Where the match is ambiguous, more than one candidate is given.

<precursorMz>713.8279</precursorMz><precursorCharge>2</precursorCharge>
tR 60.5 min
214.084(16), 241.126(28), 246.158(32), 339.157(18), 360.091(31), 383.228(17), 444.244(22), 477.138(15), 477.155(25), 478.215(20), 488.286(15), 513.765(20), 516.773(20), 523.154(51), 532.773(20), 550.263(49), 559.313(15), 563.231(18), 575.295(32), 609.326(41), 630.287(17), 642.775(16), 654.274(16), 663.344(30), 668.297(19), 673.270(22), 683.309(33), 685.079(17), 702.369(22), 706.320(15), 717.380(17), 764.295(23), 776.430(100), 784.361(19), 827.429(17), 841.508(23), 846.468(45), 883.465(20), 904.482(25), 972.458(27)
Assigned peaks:
776.430,y6
523.154,b4
550.263,y4
360.091,b3
663.344,y5
904.482,y7
764.295,b6
444.244,y7-NH3++
Candidates, best first:
1. C[Pyro-carbamidomethyl]DTYQLIM[Oxidation]EVR [0.40]

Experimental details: Cleavage enzyme: trypsin. The instrument was Q Exactive.